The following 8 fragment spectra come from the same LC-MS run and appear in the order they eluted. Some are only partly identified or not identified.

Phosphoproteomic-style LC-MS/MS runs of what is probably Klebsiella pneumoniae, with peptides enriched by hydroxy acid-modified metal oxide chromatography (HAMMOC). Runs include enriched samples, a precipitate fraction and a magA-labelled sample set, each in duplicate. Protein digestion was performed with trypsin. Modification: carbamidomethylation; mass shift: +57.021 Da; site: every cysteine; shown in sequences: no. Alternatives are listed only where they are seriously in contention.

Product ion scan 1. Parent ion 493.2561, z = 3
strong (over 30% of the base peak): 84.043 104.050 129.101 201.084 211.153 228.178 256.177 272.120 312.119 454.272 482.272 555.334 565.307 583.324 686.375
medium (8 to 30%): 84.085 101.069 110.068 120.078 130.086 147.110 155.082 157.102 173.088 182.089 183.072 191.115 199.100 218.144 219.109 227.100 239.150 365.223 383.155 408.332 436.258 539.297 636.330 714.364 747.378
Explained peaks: y(1) +K (147.110), y(2) +A (218.144), y(3) +F (365.223), y(4) +A (436.258), y(5) +E (565.307), y(6) +A (636.330), b(2) +RV (256.177), b(4) +PE (482.272), b(5) +T (583.324), b(6) +M (714.364), y(1)-H2O (129.101), y(1)-NH3 (130.086), y(2)-NH3(2+) (101.069), y(7)-NH3 (747.378), b(2)-NH3 (239.150), b(2)-NH3(2+) (120.078), a(2) (228.178), a(4) (454.272), a(5) (555.334), a(6) (686.375), int(AF-CO) (191.115), int(AE) (201.084), int(AF) (219.109), int(PE) (227.100), int(AEA) (272.120), imm(E-H2O) (84.043), imm(M) (104.050)
Candidate: RVPETMQAEAFAK, probability 0.99
Elemental formula: C64H104N18O20S
Bond coverage: 10 of 12
Residues whose order the peaks leave open: R1-V2, P3-E4

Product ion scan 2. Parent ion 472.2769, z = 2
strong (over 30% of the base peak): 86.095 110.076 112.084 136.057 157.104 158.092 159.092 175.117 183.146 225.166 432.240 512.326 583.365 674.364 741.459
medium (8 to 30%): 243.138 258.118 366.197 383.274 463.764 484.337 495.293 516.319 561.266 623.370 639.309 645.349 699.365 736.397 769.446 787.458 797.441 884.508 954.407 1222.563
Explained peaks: y(1) +R (175.117), y(3) +AW (432.240), y(4) +E (561.266), y(5) +L (674.364), y(6) +I (787.458), b(3) +RIL (383.274), b(4) +E (512.326), b(5) +A (583.365), b(6) +W (769.446), y(1)-NH3 (158.092), b(4)-NH3 (495.293), a(4) (484.337), prec-NH3(2+) (463.764), int(LE) (243.138), imm(L/I) (86.095), imm(W) (159.092)
Candidate: RILEAWR, probability 0.99
Elemental formula: C43H70N14O10
Bond coverage: 6 of 6
Residues whose order the peaks leave open: none

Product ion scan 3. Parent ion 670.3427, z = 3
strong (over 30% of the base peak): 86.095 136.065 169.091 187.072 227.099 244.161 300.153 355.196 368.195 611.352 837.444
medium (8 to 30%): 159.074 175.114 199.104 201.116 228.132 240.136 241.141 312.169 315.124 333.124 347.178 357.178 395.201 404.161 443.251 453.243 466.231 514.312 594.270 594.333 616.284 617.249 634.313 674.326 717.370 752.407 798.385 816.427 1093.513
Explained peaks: y(2) +PK (244.161), y(4) +AQ (443.251), y(5) +A (514.312), y(6) +P (611.352), y(8) +PE (837.444), b(2) +GE (187.072), b(3) +I (300.153), b(7) (674.326), y(3)-NH3 (355.196), y(6)-NH3 (594.333), b(9)-H2O (798.385), a(2) (159.074), int(PE-CO) (199.104), int(PE) (227.099), int(LGG) (228.132), int(PAA) (240.136), int(GGM(+15.99)A) (333.124), int(VEQ) (357.178), int(PAAQ) (368.195), int(PEPAA) (466.231), imm(L/I) (86.095)
Candidate: GEILGGM(+15.99)AAVEQPEPAAQPK, probability 0.90
Elemental formula: C86H141N23O30S
Bond coverage: 8 of 19
Residues whose order the peaks leave open: G1-E2, L4-M7, A8-Q12, P13-E14, A17-Q18, P19-K20

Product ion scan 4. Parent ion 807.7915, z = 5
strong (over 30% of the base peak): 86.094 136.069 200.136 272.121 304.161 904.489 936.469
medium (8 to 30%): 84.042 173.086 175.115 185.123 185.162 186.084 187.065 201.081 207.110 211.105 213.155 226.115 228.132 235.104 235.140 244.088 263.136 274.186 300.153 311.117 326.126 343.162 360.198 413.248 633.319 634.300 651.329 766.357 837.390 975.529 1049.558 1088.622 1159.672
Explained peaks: y(1) +R (175.115), y(3) +GQ (360.198), y(5) +QY (651.329), y(6) +D (766.357), y(7) +A (837.390), y(8) +V (936.469), y(9) +L (1049.558), b(2) +LV (213.155), b(4) +AE (413.248), y(3)-NH3 (343.162), y(5)-NH3 (634.300), a(2) (185.162), imm(L/I) (86.094)
Candidate: LVAEAACAEGETIHNM(+15.99)PGGVDSDQVYAALLVADQYGQR, probability 0.60
Another precursor seems to contribute: NIDLALAGITITDER [z=2] - b(2) (228.132), y(2) (304.161), y(5) (633.319), y(8) (904.489), y(9) (975.529), y(10) (1088.622)

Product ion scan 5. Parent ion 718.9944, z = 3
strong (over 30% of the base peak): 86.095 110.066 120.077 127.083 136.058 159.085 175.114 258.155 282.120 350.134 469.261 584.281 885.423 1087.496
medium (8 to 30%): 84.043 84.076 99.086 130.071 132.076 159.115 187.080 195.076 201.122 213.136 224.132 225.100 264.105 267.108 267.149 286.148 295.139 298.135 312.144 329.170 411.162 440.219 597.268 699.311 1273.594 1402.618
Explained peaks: y(1) +R (175.114), y(3) +FF (469.261), y(4) +D (584.281), y(5) +D (699.311), y(7) +SV (885.423), y(9) +SD (1087.496), y(10) +W (1273.594), y(11) +E (1402.618), b(2) +VW (286.148), a(2) (258.155), int(SGH) (282.120), int(SGHE) (411.162), imm(E-H2O) (84.043)
Candidate: VWSVSGHEWSDSVDDFFR, probability 0.99
Elemental formula: C98H131N25O31
Bond coverage: 9 of 17
Residues whose order the peaks leave open: V1-W2, S3-H7, S10-D11, S12-V13

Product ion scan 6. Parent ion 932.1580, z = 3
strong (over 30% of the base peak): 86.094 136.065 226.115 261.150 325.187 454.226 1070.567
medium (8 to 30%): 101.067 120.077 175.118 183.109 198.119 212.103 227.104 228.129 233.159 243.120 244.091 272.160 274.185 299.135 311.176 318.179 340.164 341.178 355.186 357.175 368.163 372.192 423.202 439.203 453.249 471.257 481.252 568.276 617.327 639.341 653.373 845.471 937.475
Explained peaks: y(5) (617.327), y(9) (1070.567), b(2) +LF (261.150), b(3) +G (318.179), b(4) +Y (481.252), b(9) (937.475), y(3)-H2O (372.192), a(2) (233.159), a(4) (453.249), int(LSA) (272.160), int(PQV) (325.187), int(QVE) (357.175), int(FGY) (368.163), int(FGYA) (439.203), int(PQVE) (454.226), int(PQVEN) (568.276), imm(L/I) (86.094)
Candidate: LFGYAQSGLLSASSATGLPQVENLENK, probability 0.60

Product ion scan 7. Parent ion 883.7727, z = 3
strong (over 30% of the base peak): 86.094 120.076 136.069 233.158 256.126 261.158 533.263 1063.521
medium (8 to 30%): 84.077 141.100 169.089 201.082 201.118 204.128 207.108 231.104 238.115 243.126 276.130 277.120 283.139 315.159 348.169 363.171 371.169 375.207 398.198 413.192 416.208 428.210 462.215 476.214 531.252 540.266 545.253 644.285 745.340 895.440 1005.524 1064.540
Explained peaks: y(2) +GK (204.128), y(4) +EE (462.215), y(5) +A (533.263), y(8) +SFQ (895.440), y(10) +PA (1063.521), b(2) +LF (261.158), b(10) (1005.524), y(3)-H2O (315.159), y(6)-NH3 (644.285), b(8)-H2O (745.340), a(2) (233.158), int(SFQ) (363.171), int(FQAE) (476.214), imm(L/I) (86.094), y(10) 13C (1064.540)
Candidate: LFEASASGLEYFTAVPASFQAEEGK, probability 0.90
Elemental formula: C121H177N27O40
Bond coverage: 7 of 24
Residues whose order the peaks leave open: L1-F2, E3-E10, Y11-V15, P16-A17, S18-Q20, G24-K25

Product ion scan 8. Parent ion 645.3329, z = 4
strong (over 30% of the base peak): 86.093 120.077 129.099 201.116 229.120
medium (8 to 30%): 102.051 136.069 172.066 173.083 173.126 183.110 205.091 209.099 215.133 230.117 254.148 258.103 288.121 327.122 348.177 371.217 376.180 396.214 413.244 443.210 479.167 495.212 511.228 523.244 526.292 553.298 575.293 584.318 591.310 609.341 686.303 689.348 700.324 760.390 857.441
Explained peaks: y(5) (575.293), y(6) +N (689.348), y(7) +A (760.390), b(2) +LD (229.120), b(4) +IA (413.244), b(6)-H2O (553.298), int(ATG) (230.117), int(TGE) (288.121), imm(L/I) (86.093)
Candidate: LDIATGEAVEFAEVLM(+15.99)IANGEEIK, probability 0.90
Elemental formula: C113H184N26O40S
Bond coverage: 5 of 23
Residues whose order the peaks leave open: L1-D2, I3-A4, T5-I17, G20-K24